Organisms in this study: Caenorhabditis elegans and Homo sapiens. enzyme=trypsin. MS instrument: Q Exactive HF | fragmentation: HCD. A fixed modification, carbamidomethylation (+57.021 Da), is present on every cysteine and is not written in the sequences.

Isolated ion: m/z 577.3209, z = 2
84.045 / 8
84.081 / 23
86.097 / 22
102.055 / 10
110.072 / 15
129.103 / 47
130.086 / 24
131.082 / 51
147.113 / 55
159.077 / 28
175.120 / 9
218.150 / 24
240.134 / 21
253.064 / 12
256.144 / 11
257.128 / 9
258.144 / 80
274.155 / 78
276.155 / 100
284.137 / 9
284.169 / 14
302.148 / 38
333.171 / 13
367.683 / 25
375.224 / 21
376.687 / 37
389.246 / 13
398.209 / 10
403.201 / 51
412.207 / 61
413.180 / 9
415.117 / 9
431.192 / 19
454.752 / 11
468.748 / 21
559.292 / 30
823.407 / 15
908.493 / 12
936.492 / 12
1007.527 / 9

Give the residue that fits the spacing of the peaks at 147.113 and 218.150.
The match is alanine (A): gap 71.037, residue mass 71.037.

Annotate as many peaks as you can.
y1 = 147.113, y2 = 218.150, b5^2 = 333.171, b6^2 = 376.687, b7 = 823.407, b7^2 = 412.207, b8 = 936.492, b8^2 = 468.748, b9 = 1007.527, y1-H2O = 129.103, y1-NH3 = 130.086, b6-H2O^2 = 367.683, b7-H2O^2 = 403.201, a8 = 908.493, immonium E-H2O = 84.045, immonium K-NH3 = 84.081, immonium L/I = 86.097, immonium E = 102.055, immonium H = 110.072

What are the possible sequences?
LREEHSALAK
Probability: 99%
Alternative assignments: n/a

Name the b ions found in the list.
b5, b6, b7, b8 and b9.

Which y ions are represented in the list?
y1 and y2.

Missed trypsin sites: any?
No cut occurred after R2, so the count is 1.